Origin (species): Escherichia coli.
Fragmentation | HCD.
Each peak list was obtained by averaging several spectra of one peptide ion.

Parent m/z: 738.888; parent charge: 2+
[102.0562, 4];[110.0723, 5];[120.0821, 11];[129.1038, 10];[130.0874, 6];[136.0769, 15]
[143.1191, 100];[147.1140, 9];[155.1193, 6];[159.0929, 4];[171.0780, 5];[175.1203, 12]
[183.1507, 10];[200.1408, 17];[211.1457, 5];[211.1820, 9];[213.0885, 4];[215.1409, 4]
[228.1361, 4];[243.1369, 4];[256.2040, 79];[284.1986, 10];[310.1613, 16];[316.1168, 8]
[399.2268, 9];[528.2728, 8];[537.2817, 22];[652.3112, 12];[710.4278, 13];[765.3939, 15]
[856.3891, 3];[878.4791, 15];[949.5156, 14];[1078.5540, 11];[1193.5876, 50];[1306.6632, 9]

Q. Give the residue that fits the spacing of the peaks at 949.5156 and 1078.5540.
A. The residue matching the gap of 129.0384 is glutamate (E), residue mass 129.0426.

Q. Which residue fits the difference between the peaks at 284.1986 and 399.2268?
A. The residue mass of aspartate (D) is 115.0269, which matches the gap of 115.0282.

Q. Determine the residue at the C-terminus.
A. It is arginine (R).

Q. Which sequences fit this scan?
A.
#1 (+57.02)-LIDEALLDQYAR (prob. 99%)

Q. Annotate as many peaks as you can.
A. 175.1203: y1 | 537.2817: y4 | 652.3112: y5 | 765.3939: y6 | 878.4791: y7 | 949.5156: y8 | 1078.5540: y9 | 1193.5876: y10 | 1306.6632: y11 | 284.1986: b2 | 399.2268: b3 | 528.2728: b4 | 143.1191: a1 | 256.2040: a2 | 316.1168: internal DEA | 102.0562: immonium E | 136.0769: immonium Y

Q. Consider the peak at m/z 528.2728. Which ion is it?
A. Identity of m/z 528.2728: b4 - the first 4 residues (LIDE), charge 1+.